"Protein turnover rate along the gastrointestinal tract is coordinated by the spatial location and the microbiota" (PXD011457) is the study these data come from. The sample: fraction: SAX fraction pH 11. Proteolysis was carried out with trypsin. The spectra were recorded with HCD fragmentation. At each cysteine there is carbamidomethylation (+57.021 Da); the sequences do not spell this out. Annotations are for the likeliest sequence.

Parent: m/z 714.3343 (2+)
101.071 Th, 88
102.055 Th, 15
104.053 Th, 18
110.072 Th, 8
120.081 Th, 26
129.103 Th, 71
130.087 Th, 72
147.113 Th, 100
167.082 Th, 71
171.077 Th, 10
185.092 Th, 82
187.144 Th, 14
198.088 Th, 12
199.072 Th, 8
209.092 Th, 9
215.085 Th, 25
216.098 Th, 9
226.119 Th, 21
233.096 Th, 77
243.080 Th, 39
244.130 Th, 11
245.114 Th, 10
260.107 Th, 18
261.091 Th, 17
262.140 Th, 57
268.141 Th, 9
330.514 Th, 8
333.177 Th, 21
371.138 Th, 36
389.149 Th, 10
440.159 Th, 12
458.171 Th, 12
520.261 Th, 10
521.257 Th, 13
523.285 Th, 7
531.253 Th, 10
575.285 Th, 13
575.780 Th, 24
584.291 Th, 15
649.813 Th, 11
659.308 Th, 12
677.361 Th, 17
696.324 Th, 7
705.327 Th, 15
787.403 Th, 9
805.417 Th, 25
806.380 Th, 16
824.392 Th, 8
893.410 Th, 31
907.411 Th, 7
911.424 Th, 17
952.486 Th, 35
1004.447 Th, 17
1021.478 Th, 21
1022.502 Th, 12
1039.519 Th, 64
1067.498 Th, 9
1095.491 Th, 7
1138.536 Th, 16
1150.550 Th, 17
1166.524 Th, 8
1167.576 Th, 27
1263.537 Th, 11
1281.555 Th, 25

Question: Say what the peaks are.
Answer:
147.11 y(1)
262.14 y(2)
333.18 y(3)
521.26 y(5)
677.36 y(6)
805.42 y(7)
952.49 y(8)
1039.52 y(9)
520.26 y(9)²⁺
1167.58 y(10)
584.29 y(10)²⁺
649.81 y(11)²⁺
261.09 b(2)
389.15 b(3)
907.41 b(7)
1095.49 b(9)
1166.52 b(10)
1281.56 b(11)
129.10 y(1)-H2O
130.09 y(1)-NH3
244.13 y(2)-H2O
245.11 y(2)-NH3
787.40 y(7)-H2O
1150.55 y(10)-NH3
575.29 y(10)-H2O²⁺
575.78 y(10)-NH3²⁺
243.08 b(2)-H2O
371.14 b(3)-H2O
458.17 b(4)-H2O
1263.54 b(11)-H2O
102.06 a(1)
233.10 a(2)
1067.50 a(9)
1138.54 a(10)
705.33 prec-H2O²⁺
198.09 internal QS-H2O
216.10 internal QS
260.11 internal MQ
101.07 immonium Q
104.05 immonium M
120.08 immonium F

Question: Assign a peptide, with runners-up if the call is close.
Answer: EMQSFQRSTADK
Match probability: 99%

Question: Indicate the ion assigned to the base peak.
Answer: Ion y(1) is the peak at m/z 147.113: the last residue (K), charge 1+.

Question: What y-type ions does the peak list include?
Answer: y1, y2, y3, y5, y6, y7, y8, y9, y10 and y11.

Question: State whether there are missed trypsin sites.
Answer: 1 missed: after R7.

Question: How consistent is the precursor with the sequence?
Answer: That is an error of +2.1 ppm, since the calculated m/z is 714.3328.